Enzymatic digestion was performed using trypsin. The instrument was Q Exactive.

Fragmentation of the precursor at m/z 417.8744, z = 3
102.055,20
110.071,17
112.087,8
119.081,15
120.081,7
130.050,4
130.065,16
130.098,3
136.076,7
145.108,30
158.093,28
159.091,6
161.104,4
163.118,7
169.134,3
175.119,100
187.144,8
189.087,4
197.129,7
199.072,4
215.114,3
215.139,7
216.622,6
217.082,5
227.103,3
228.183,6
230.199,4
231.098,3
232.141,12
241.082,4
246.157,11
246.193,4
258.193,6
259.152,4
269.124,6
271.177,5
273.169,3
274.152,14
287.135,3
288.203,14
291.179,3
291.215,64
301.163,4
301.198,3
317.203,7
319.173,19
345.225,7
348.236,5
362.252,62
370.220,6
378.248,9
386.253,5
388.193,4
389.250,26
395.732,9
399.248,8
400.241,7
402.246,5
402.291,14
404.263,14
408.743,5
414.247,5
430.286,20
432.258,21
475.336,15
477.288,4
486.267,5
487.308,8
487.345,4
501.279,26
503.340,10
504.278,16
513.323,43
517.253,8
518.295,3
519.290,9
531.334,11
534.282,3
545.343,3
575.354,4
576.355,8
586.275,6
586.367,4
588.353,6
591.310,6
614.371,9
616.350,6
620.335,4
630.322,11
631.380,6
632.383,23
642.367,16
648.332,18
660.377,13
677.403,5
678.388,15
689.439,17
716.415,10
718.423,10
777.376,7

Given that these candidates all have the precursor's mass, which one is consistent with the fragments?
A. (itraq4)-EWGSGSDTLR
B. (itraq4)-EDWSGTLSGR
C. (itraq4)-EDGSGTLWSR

Choose A, (itraq4)-EWGSGSDTLR. Matching the b and y ions to the spectrum gives 8 for A, 5 for B and 2 for C.

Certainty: 99%
Interpreted peaks: 102.055 (imm E); 112.087 (imm R-NH3); 145.108 (intact tag); 158.093 (y1-NH3); 159.091 (imm W); 175.119 (y1); 246.157 (a1); 271.177 (y2-NH3); 274.152 (b1); 288.203 (y2); 389.250 (y3); 486.267 (y4-H2O); 504.278 (y4); 517.253 (b3); 586.275 (b4-H2O); 591.310 (y5); 630.322 (y6-H2O); 648.332 (y6)